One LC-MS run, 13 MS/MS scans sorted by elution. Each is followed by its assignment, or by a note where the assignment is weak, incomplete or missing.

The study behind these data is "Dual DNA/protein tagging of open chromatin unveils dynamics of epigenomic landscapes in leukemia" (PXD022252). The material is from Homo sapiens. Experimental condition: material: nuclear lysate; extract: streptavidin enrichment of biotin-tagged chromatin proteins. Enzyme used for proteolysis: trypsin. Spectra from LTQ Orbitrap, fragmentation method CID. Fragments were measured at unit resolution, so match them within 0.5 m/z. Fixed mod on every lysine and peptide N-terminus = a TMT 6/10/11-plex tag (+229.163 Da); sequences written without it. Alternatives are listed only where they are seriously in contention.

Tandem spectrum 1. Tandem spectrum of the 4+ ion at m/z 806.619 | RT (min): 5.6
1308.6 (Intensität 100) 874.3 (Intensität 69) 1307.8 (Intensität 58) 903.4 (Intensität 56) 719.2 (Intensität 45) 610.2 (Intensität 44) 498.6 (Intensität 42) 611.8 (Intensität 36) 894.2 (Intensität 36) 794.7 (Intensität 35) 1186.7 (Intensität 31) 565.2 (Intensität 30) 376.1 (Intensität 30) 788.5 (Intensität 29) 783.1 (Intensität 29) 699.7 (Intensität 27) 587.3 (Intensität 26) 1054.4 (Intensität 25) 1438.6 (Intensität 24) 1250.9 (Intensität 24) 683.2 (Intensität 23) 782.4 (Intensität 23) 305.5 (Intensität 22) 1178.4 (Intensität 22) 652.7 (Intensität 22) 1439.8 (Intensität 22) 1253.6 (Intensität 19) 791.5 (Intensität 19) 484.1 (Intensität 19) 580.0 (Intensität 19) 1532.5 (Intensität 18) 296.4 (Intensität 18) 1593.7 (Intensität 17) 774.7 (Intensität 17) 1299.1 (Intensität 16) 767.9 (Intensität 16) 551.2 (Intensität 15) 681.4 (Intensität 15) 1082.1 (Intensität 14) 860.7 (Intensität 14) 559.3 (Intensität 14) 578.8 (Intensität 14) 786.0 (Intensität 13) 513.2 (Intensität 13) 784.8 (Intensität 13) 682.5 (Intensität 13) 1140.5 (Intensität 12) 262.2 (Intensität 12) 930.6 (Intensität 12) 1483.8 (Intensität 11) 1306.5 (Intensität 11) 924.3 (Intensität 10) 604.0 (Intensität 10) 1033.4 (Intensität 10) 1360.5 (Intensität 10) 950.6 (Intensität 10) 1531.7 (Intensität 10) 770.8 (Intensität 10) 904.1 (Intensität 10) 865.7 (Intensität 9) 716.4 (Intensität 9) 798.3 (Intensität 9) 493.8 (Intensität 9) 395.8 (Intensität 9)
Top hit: NAGDQHGGGGGGGGGAGAAGGGGGGENYDDPHK, 99%
Protein match: Heterogeneous nuclear ribonucleoprotein L (HNRNPL, P14866) | Precursor neutral mass: 3222.447 Da
Matched peaks: 376.1 [y1 +K], 513.2 [y2 +H], 610.2 [y3 +P], 1360.5 [y10], 1531.7 [y13 +GGG], 794.7 [y14^2 +G], 865.7 [y16^2 +AA], 894.2 [y17^2 +G], 1186.7 [y27^2], 791.5 [y27^3], 587.3 [b4], 1308.6 [b14], 683.2 [b15^2 +G], 719.2 [b16^2 +A], 783.1 [b18^2 +GA], 904.1 [b22^2], 1054.4 [b26^2], 1307.8 [b30^2], 559.3 [y7^2 or a4]

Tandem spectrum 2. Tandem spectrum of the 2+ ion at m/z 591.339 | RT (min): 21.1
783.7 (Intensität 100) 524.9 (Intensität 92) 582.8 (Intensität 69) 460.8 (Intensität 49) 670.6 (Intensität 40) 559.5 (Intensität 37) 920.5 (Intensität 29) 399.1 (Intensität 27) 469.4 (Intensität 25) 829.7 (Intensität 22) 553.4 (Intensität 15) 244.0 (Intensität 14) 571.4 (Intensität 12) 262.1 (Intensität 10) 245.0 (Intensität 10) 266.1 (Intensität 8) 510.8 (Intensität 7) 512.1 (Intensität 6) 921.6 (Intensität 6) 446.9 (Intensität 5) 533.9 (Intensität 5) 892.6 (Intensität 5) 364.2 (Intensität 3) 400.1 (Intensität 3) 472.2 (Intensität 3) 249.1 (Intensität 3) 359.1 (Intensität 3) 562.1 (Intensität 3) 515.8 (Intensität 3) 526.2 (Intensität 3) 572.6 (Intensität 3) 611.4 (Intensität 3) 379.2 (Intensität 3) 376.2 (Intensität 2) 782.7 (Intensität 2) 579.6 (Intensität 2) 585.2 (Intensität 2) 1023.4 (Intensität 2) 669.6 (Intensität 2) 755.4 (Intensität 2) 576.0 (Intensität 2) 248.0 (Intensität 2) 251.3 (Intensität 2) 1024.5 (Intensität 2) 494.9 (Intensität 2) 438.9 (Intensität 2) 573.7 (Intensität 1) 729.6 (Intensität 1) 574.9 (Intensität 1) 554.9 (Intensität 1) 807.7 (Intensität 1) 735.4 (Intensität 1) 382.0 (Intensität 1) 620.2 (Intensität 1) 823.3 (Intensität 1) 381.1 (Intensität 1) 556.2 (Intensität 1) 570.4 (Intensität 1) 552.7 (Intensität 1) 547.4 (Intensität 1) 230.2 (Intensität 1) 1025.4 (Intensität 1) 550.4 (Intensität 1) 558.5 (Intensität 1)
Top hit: EIVVIHQD, 99%
Protein match: Isoleucine--tRNA ligase, cytoplasmic (IARS1, P41252) | Precursor neutral mass: 1180.663 Da
Matched peaks: 262.1 [y2 +QD], 399.1 [y3 +H], 512.1 [y4 +I], 611.4 [y5 +V], 359.1 [b1 +E], 472.2 [b2 +I], 571.4 [b3 +V], 670.6 [b4 +V], 783.7 [b5 +I], 920.5 [b6 +H], 460.8 [b6^2], 524.9 [b7^2 +Q], 244.0 [y2-H2O], 553.4 [b3-H2O], 892.6 [a6], 400.1 [y3 iso1], 921.6 [b6 iso1]

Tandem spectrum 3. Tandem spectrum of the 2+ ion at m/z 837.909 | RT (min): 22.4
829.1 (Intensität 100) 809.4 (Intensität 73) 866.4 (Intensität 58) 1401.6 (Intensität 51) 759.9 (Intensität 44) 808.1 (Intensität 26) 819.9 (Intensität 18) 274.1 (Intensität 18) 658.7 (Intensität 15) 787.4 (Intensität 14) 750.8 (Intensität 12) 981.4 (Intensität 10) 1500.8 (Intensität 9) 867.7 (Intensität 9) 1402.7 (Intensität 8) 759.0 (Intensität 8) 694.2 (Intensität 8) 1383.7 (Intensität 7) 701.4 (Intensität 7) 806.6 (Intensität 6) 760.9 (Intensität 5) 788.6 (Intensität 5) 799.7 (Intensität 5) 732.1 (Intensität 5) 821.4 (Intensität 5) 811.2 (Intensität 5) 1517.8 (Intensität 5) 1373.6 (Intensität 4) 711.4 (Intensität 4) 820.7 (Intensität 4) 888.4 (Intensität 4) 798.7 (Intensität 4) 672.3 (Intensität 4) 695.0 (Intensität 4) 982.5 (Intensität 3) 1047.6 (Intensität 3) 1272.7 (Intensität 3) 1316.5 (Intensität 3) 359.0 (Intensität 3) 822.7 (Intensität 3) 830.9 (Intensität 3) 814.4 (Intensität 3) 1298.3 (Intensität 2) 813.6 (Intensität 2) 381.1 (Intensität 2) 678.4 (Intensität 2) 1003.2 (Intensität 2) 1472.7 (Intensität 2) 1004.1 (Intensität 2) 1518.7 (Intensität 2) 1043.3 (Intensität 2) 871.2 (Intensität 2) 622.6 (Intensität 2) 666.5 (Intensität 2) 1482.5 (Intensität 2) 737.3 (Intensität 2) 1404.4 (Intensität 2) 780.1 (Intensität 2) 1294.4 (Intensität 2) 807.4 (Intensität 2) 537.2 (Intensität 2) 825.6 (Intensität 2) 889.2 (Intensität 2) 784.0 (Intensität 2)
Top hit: unknown
Precursor neutral mass: 1673.803 Da

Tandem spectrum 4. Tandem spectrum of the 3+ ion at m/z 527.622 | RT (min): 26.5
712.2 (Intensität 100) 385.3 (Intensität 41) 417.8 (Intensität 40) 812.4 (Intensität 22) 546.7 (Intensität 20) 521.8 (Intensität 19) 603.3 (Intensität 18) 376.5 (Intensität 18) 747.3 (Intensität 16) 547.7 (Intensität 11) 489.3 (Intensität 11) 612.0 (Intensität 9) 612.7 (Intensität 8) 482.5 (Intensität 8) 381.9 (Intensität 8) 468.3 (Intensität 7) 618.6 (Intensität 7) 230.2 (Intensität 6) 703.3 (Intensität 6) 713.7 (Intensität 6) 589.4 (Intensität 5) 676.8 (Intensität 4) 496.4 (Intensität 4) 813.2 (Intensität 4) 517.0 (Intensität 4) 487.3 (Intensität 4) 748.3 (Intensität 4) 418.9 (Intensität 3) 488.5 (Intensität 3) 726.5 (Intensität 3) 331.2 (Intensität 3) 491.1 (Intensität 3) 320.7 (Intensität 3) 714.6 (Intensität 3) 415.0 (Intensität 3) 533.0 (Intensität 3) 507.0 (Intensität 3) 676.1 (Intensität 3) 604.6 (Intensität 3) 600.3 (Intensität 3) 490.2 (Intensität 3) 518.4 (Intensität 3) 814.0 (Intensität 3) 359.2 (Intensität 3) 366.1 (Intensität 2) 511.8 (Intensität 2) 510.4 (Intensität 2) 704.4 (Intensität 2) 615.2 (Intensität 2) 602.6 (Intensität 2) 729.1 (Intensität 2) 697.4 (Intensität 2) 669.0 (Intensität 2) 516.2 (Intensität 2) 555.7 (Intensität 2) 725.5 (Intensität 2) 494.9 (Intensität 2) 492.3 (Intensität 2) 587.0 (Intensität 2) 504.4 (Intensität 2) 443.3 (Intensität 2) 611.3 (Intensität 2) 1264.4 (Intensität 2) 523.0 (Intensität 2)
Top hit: EQPLDEELK and a sodium ion in place of a proton (+21.982 Da), position not fixed by the fragments, 90%
Protein match: Sodium/potassium-transporting ATPase subunit alpha-1 (ATP1A1, P05023) | Precursor neutral mass: 1579.844 Da
Matched peaks: 376.5 [y1 +K], 489.3 [y2 +L], 618.6 [y3 +E], 385.3 [y4^2 +E(na)], 612.0 [y8^2], 359.2 [b1 +E], 487.3 [b2 +Q], 697.4 [b4 +PL], 812.4 [b5 +D], 482.5 [b6^2 +E(na)], 546.7 [b7^2 +E], 331.2 [a1], 521.8 [precursor-H2O^3], 490.2 [y2 iso1], 813.2 [b5 iso1]

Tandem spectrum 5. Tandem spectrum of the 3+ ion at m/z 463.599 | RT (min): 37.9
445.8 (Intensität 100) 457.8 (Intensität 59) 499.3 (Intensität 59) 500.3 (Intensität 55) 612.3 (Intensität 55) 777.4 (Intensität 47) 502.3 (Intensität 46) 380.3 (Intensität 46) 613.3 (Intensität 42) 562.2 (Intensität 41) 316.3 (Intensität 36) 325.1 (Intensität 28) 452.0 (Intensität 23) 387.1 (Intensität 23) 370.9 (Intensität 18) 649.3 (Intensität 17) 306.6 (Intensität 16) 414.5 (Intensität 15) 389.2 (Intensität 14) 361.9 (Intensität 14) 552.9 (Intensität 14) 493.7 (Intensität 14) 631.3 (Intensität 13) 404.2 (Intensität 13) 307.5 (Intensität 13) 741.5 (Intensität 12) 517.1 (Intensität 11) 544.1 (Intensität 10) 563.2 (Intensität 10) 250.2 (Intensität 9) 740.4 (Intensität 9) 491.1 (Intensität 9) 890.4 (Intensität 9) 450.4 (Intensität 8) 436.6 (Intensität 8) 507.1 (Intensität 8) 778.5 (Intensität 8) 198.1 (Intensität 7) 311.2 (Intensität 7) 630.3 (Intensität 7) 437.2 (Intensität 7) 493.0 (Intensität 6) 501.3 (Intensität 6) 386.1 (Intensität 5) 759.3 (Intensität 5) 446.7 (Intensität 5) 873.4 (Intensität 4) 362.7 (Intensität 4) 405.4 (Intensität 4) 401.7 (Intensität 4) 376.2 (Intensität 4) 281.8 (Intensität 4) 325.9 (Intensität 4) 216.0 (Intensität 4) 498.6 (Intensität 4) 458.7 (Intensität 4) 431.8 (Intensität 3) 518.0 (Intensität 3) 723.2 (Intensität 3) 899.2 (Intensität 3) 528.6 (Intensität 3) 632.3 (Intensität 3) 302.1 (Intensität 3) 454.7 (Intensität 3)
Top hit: FNASQLIT(-h2o)QR, 65%
Precursor neutral mass: 1387.775 Da
Matched peaks: 386.1 [y3 +T(-h2o)QR], 499.3 [y4 +I], 250.2 [y4^2], 612.3 [y5 +L], 306.6 [y5^2], 740.4 [y6 +Q], 370.9 [y6^2], 414.5 [y7^2 +S], 507.1 [y9^2 +NA], 491.1 [b2 +FN], 562.2 [b3 +A], 649.3 [b4 +S], 325.1 [b4^2], 777.4 [b5 +Q], 389.2 [b5^2], 890.4 [b6 +L], 445.8 [b6^2], 502.3 [b7^2 +I], 544.1 [b8^2 +T(-h2o)], 361.9 [y6-H2O^2], 631.3 [b4-H2O], 759.3 [b5-H2O], 380.3 [b5-H2O^2], 873.4 [b6-NH3], 457.8 [precursor-H2O^3], 563.2 [b3 iso1], 778.5 [b5 iso1]

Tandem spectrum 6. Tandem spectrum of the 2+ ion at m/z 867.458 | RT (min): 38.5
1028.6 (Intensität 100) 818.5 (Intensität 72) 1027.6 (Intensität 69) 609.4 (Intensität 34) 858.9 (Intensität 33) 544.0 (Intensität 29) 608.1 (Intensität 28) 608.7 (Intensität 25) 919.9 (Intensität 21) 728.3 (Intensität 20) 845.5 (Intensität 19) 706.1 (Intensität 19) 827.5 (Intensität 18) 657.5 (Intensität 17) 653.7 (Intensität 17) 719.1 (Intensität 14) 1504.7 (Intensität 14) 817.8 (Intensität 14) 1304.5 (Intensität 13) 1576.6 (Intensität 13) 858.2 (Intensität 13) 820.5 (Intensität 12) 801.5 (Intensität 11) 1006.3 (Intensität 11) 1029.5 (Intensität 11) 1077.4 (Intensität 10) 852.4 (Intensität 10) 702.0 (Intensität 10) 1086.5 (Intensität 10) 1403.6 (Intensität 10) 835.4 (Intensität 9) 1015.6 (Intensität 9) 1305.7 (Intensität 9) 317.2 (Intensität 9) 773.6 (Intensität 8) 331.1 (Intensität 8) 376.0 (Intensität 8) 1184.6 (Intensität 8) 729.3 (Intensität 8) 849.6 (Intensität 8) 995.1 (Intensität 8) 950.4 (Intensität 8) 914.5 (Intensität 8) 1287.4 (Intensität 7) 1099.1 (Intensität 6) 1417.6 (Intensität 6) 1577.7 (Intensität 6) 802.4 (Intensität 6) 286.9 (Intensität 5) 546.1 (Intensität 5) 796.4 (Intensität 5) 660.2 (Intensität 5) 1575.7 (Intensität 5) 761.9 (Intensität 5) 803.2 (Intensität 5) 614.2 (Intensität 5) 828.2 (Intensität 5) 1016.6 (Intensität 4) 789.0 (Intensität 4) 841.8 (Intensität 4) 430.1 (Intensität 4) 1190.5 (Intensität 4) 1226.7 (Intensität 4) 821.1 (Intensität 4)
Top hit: SINLAWTAGSNNTR, 99%
Protein match: Non-selective voltage-gated ion channel VDAC3 (VDAC3, Q9Y277) | Precursor neutral mass: 1732.901 Da
Matched peaks: 719.1 [y7], 1006.3 [y9 +WT], 1077.4 [y10 +A], 1190.5 [y11 +L], 1304.5 [y12 +N], 1417.6 [y13 +I], 317.2 [b1 +S], 430.1 [b2 +I], 544.0 [b3 +N], 728.3 [b5 +LA], 914.5 [b6 +W], 1015.6 [b7 +T], 1086.5 [b8 +A], 1287.4 [y12-NH3], 858.2 [precursor-H2O^2], 729.3 [b5 iso1], 1016.6 [b7 iso1], 1305.7 [y12 iso1]

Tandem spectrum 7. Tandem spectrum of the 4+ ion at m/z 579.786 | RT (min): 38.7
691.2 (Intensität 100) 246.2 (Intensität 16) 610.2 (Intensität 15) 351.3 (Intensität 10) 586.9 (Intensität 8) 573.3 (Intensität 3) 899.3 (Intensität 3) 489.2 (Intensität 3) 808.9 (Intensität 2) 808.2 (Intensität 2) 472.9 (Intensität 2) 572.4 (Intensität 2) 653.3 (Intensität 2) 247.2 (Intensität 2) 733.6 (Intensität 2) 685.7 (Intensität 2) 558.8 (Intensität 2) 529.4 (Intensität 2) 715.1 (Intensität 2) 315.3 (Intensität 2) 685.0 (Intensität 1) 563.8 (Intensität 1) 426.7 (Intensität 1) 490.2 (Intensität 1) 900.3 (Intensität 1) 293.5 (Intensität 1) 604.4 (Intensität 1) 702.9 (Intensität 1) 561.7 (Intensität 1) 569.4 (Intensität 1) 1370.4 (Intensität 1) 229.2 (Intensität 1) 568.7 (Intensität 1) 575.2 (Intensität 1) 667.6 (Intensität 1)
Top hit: unassigned
Precursor neutral mass: 2315.115 Da

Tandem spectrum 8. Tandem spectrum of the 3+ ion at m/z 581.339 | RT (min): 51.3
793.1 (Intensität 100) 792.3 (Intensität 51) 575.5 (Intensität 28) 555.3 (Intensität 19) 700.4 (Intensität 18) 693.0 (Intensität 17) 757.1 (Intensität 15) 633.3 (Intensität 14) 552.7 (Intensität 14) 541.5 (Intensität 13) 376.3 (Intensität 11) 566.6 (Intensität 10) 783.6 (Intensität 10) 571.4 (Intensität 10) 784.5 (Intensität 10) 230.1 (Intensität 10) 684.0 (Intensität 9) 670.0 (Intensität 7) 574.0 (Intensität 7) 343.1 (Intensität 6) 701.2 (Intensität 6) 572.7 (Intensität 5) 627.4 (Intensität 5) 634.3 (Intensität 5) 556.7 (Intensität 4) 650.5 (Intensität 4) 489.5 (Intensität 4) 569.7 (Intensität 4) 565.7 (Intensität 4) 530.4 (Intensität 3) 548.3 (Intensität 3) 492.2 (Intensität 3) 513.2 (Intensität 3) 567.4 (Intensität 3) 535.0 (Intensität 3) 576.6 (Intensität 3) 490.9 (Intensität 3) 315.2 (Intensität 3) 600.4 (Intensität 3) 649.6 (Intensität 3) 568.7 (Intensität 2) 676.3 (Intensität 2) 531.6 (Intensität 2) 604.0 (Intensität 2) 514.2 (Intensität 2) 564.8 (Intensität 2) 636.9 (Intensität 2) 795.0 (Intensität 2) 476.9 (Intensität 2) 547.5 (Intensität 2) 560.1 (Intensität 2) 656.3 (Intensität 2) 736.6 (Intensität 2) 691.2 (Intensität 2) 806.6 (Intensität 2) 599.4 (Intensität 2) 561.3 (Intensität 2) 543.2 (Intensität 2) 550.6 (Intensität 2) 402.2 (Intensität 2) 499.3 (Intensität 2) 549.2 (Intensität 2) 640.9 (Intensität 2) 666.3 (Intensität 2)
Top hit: LTVSSLQESGLK and a sodium ion in place of a proton (+21.982 Da), position not fixed by the fragments, 90%
Protein match: Filamin-A (FLNA, P21333) | Precursor neutral mass: 1740.995 Da
Matched peaks: 376.3 [y1 +K], 633.3 [y4 +SGL], 600.4 [y9^2], 700.4 [y11^2 +TV], 343.1 [b1 +L], 555.3 [b8^2], 627.4 [b10^2 +SG], 684.0 [b11^2 +L], 315.2 [a1], 575.5 [precursor-H2O^3], 634.3 [y4 iso1]

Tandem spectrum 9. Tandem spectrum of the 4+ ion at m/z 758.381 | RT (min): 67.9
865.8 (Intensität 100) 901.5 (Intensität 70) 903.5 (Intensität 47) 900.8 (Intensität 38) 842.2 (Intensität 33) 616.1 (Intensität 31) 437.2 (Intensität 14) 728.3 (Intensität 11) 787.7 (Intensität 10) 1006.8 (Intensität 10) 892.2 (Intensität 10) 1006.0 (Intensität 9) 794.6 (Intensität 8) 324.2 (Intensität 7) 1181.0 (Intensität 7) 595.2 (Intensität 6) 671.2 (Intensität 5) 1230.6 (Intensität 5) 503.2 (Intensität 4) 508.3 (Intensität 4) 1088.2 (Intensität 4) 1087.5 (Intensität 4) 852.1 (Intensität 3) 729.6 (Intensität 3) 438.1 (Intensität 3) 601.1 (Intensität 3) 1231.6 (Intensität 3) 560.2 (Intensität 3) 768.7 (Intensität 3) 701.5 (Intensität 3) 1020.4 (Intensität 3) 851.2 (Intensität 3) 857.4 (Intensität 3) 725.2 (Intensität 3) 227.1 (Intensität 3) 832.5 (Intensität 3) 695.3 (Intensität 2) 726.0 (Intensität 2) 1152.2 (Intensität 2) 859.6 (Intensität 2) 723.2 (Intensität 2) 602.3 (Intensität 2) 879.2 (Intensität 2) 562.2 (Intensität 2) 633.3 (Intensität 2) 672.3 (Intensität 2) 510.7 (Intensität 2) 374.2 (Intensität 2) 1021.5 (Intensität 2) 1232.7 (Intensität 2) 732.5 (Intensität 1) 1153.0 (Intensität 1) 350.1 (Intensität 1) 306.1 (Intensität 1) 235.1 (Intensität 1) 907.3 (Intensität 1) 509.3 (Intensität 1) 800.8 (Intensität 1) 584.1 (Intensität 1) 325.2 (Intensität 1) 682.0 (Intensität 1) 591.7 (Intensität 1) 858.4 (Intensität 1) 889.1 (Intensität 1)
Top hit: TTGIVMDSGDGVTHTVPIYEGYALPHA, 99%
Precursor neutral mass: 3029.495 Da
Matched peaks: 227.1 [y2 +HA], 324.2 [y3 +P], 437.2 [y4 +L], 508.3 [y5 +A], 671.2 [y6 +Y], 728.3 [y7 +G], 857.4 [y8 +E], 1020.4 [y9 +Y], 1230.6 [y11 +PI], 616.1 [y11^2], 701.5 [b5], 832.5 [b6 +M], 1006.0 [b18^2], 1087.5 [b19^2 +Y], 1152.2 [b20^2 +E], 892.2 [b16-H2O^2], 900.8 [b16^2 or y26^3], 438.1 [y4 iso1], 509.3 [y5 iso1], 672.3 [y6 iso1], 858.4 [y8 iso1], 1021.5 [y9 iso1], 1231.6 [y11 iso1]

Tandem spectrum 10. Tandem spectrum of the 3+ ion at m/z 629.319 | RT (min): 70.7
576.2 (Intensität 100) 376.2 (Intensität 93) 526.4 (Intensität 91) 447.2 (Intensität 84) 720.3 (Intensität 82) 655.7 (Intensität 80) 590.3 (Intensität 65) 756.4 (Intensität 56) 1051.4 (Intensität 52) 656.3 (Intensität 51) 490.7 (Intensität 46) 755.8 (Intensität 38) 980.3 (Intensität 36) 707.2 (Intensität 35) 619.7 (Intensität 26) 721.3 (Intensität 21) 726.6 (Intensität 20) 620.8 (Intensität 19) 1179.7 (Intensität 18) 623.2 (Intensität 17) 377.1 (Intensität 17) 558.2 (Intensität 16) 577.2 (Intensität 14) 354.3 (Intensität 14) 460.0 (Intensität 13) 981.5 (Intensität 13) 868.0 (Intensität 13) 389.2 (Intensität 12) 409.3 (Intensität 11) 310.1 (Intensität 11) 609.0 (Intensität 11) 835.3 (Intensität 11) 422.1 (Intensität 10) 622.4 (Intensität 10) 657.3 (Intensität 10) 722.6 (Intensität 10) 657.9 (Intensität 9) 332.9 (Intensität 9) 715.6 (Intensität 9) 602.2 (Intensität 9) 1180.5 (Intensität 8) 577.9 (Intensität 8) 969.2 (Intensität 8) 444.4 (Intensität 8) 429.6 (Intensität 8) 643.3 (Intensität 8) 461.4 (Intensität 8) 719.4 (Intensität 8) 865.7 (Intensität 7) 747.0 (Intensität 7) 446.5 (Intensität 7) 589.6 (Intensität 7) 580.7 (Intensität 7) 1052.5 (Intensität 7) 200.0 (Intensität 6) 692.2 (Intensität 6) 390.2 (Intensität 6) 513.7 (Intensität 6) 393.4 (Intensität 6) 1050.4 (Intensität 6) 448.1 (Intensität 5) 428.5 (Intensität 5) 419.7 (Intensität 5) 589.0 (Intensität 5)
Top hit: EMDN(deam)FLAQMEAK, 80%
Precursor neutral mass: 1884.935 Da
Matched peaks: 376.2 [y1 +K], 447.2 [y2 +A], 576.2 [y3 +E], 707.2 [y4 +M], 354.3 [y4^2], 835.3 [y5 +Q], 980.3 [b6], 490.7 [b6^2], 1051.4 [b7 +A], 526.4 [b7^2], 1179.7 [b8 +Q], 590.3 [b8^2], 655.7 [b9^2 +M], 755.8 [b11^2 +EA], 747.0 [b11-H2O^2], 692.2 [a4], 720.3 [b4 or b10^2], 377.1 [y1 iso1], 448.1 [y2 iso1], 1052.5 [b7 iso1]

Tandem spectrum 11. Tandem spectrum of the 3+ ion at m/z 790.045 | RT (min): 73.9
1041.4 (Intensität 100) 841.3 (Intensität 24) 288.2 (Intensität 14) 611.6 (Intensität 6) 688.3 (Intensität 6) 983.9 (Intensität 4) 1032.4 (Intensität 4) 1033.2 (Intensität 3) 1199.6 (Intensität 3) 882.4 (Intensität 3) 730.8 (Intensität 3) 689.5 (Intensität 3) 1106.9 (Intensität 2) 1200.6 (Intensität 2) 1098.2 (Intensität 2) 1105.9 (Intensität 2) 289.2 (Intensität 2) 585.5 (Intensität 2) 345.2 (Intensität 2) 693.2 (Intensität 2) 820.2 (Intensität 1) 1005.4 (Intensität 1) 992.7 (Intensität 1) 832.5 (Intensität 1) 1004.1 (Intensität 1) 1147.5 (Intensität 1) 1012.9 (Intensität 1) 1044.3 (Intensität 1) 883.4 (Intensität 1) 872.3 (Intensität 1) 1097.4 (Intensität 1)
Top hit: DQQEAALVDMVNDGVEDLR + a sodium ion in place of a proton (+21.982 Da) (site open), 40%
Precursor neutral mass: 2367.113 Da
Matched peaks: 288.2 [y2 +LR], 688.3 [y6], 1147.5 [y10], 611.6 [b9^2], 841.3 [b13^2], 983.9 [b16^2 +GVE], 1041.4 [b17^2 +D], 689.5 [y6 iso1]

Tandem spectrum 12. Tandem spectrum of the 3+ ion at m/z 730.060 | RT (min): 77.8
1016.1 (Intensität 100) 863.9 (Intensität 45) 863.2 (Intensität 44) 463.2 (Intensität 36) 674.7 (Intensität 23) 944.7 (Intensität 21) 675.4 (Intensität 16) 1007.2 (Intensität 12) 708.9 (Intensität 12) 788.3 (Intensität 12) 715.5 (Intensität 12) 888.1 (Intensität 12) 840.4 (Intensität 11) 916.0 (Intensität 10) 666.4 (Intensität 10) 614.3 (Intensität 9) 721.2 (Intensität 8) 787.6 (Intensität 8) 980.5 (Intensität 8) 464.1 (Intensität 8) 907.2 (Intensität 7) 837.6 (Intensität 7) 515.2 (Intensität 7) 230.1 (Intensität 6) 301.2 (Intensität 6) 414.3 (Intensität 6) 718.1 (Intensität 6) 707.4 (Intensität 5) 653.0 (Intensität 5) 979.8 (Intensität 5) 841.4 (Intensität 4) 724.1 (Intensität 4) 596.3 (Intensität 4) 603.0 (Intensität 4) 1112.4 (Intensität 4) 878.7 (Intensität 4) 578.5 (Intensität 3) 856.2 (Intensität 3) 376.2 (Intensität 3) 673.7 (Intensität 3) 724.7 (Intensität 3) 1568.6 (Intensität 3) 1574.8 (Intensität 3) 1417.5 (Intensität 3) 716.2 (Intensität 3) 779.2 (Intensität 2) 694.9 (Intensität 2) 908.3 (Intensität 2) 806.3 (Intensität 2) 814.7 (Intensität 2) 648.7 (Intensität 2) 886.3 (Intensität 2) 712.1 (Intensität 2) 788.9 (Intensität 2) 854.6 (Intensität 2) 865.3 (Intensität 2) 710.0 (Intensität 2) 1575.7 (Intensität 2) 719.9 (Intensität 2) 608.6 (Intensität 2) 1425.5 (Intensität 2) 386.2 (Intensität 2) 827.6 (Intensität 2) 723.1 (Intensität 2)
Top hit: no reliable match
Precursor neutral mass: 2187.158 Da

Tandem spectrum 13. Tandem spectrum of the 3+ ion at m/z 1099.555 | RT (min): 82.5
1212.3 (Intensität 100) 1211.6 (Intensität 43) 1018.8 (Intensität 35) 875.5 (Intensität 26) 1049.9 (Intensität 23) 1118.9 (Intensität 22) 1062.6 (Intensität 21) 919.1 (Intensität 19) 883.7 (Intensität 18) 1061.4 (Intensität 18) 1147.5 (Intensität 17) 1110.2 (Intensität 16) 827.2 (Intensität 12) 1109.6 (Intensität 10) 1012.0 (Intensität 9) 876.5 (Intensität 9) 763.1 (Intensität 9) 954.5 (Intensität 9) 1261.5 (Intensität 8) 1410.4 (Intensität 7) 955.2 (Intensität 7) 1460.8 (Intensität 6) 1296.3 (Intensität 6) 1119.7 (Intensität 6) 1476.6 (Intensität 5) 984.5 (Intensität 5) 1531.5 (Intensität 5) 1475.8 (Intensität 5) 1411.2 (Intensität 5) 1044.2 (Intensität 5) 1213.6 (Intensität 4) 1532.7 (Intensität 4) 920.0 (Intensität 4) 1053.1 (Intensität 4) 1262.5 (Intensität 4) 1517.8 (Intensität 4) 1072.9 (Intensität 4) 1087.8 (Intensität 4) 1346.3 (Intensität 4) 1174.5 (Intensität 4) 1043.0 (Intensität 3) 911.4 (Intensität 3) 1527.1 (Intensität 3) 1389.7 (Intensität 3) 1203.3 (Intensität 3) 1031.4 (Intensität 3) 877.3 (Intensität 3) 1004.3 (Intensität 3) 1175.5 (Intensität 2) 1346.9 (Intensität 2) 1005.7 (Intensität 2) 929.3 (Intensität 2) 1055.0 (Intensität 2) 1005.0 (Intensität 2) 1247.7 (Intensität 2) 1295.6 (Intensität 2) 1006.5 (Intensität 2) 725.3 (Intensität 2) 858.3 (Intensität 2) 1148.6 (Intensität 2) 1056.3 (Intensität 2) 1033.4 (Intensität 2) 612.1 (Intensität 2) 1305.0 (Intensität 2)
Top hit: FNQAIAHPGEMVGALAAQSLGEPATQMTLN, 99%
Protein match: DNA-directed RNA polymerase II subunit RPB1 (POLR2A, P24928) | Precursor neutral mass: 3295.643 Da
Matched peaks: 875.5 [y8], 1061.4 [y10 +GE], 1174.5 [y11 +L], 1261.5 [y12 +S], 1389.7 [y13 +Q], 1212.3 [y24^2], 1247.7 [y25^2 +A], 763.1 [b12^2], 827.2 [b14^2 +GA], 883.7 [b15^2 +L], 919.1 [b16^2 +A], 954.5 [b17^2 +A], 1018.8 [b18^2 +Q], 1118.9 [b20^2 +SL], 1147.5 [b21^2 +G], 1211.6 [b22^2 +E], 1346.3 [b25^2 +PAT], 1410.4 [b26^2 +Q], 1475.8 [b27^2 +M], 1109.6 [b20-H2O^2], 876.5 [y8 iso1], 1175.5 [y11 iso1], 1262.5 [y12 iso1]